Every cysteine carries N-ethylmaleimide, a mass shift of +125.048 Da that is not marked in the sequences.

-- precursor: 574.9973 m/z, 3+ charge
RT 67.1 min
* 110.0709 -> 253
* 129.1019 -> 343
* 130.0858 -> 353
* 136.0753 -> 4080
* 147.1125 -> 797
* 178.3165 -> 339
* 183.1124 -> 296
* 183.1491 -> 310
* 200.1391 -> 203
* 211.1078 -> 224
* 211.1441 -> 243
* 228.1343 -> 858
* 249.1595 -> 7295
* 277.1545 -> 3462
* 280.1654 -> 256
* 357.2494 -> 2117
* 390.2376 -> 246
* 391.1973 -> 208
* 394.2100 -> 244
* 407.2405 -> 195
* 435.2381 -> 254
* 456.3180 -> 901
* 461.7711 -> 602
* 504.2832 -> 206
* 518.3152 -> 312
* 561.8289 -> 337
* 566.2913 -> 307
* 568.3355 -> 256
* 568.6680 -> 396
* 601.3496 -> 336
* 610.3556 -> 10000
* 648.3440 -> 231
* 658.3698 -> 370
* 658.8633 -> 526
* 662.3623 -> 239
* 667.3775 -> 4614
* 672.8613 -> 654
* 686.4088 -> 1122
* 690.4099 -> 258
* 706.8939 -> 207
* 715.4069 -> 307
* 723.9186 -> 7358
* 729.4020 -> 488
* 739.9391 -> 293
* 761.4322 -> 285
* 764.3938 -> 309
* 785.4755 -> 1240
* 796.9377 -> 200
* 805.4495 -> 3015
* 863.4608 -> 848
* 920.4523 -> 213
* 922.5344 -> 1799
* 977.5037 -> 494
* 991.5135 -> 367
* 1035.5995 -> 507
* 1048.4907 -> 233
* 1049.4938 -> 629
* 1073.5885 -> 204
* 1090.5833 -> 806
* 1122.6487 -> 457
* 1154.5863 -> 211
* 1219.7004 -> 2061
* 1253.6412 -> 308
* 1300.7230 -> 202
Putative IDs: {"LYLNPSLHVTEVPIK": "99%"}
Modifications: none
Chemical formula: C81H131N19O22
Monoisotopic mass: 1721.9716 Da
Precursor error: -0.9 ppm
Cleavages seen: 12 of 14
Measured neutral mass: 1721.970 Da
Fragment annotation:
147.11 → y(1)
357.25 → y(3)
456.32 → y(4)
686.41 → y(6)
785.48 → y(7)
922.53 → y(8)
461.77 → y(8)(2+)
518.32 → y(9)(2+)
1122.65 → y(10)
561.83 → y(10)(2+)
1219.70 → y(11)
610.36 → y(11)(2+)
667.38 → y(12)(2+)
723.92 → y(13)(2+)
805.45 → y(14)(2+)
277.15 → b(2)
390.24 → b(3)
504.28 → b(4)
129.10 → y(1)-18
130.09 → y(1)-17
568.34 → y(5)-17
601.35 → y(11)-18(2+)
658.37 → y(12)-18(2+)
658.86 → y(12)-17(2+)
715.41 → y(13)-17(2+)
796.94 → y(14)-17(2+)
249.16 → a(2)
183.15 → PI-28 internal
200.14 → LN-28 internal
211.14 → PI internal
228.13 → LN internal
391.20 → YLN internal
435.24 → PSLH internal
110.07 → imm(H)
136.08 → imm(Y)

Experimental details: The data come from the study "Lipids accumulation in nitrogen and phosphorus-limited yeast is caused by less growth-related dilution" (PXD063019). The study's record names Yarrowia lipolytica and Rhodotorula toruloides. Sample details: strain: IFO0880; material: cells; method: label-free data-dependent acquisition, Orbitrap Fusion Lumos. Digestion of the proteins employed trypsin. How were the ions fragmented? By HCD.